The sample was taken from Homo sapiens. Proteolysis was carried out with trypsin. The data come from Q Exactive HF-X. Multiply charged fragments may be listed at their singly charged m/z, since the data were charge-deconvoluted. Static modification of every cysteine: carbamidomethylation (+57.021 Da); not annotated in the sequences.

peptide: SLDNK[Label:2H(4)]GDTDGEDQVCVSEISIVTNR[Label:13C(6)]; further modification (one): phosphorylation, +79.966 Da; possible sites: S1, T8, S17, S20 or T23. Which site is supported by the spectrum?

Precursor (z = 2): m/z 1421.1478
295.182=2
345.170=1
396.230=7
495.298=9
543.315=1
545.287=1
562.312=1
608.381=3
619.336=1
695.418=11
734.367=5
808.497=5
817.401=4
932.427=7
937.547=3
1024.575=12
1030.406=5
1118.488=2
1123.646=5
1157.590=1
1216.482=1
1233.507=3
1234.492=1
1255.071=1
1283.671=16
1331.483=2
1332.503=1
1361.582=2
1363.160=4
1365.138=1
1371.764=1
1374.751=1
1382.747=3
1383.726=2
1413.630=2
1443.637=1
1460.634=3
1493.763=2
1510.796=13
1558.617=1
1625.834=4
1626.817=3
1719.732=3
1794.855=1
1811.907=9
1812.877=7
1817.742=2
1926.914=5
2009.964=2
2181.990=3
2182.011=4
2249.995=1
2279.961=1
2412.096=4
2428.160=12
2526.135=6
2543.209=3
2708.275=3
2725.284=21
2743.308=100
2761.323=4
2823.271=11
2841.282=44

Placement on T8 fits b7 at 734.367, y21 at 2412.096 and y22 at 2526.135; placement on S1 does not. The evidence from y9 at 1024.575, y11 at 1283.671 and y13 at 1510.796 fits T8 and not S17. Evidence: y9 at 1024.575, y11 at 1283.671 and y13 at 1510.796. Fits T8. Does not fit S20. The modification is placed on T8, which gives SLDNK[Label:2H(4)]GDT[Phospho]DGEDQVCVSEISIVTNR[Label:13C(6)].

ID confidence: very strong, 99%
Explained peaks: {"2841.282": "parent", "1283.671": "y11", "1510.796": "y13", "2428.160": "y22-H3PO4", "1024.575": "y9", "695.418": "y6", "1811.907": "y16", "495.298": "y4", "932.427": "b9-H3PO4", "396.230": "y3", "2526.135": "y22", "1030.406": "b9", "1123.646": "y10", "808.497": "y7", "1926.914": "y17", "734.367": "b7", "2182.011": "y20-H3PO4", "1625.834": "y14", "817.401": "b8-H3PO4", "2412.096": "y21", "1460.634": "b14-H3PO4", "2543.209": "y23-H3PO4", "1233.507": "b12-H3PO4", "937.547": "y8", "1719.732": "b16-H3PO4", "1382.747": "y12", "608.381": "y5", "1331.483": "b12", "2009.964": "y18-H3PO4", "1493.763": "y13-NH3", "295.182": "y2", "1817.742": "b16", "1361.582": "b13-H3PO4", "1118.488": "b11-H3PO4", "1558.617": "b14", "1216.482": "b11", "2279.961": "y20", "562.312": "b5", "619.336": "b6", "1794.855": "y16-NH3", "1255.071": "y22-NH3^2", "545.287": "b5-NH3"}